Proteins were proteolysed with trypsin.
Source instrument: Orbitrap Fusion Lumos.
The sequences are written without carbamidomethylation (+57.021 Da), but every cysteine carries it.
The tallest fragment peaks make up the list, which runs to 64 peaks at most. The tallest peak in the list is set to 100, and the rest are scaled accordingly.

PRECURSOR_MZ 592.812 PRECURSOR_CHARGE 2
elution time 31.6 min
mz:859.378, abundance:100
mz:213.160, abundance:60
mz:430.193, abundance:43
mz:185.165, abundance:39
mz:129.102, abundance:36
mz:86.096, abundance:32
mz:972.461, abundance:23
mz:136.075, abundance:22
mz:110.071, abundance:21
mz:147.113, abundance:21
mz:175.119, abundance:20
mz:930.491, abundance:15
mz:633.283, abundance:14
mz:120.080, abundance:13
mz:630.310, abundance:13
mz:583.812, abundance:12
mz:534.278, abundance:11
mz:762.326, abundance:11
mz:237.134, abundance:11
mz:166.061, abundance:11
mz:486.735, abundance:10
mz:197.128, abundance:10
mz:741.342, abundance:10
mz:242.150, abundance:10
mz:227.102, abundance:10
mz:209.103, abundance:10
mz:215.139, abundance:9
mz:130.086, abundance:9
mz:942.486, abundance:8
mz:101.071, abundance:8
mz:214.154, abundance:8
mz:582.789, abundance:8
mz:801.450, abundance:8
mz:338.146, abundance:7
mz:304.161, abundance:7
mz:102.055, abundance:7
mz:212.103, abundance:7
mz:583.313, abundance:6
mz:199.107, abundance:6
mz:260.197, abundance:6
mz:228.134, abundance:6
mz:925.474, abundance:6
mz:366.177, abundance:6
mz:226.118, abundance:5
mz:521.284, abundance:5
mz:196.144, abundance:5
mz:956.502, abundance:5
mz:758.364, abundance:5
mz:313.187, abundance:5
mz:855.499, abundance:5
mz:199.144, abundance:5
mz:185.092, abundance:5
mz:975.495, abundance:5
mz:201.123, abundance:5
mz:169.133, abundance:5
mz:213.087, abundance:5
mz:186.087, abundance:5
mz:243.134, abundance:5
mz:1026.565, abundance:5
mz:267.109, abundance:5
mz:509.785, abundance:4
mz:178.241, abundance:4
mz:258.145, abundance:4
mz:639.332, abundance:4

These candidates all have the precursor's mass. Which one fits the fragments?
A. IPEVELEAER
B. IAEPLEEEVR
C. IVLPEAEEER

The peptide is IVLPEAEEER (C).

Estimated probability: 99%
Fragment ions:
y7	859.378
b2	213.160
y7(2+)	430.193
a2	185.165
imm(L/I)	86.096
y8	972.461
y1	175.119
y5	633.283
y6	762.326
y8(2+)	486.735
PE internal	227.102
y2	304.161
imm(E)	102.055
PE-CO internal	199.107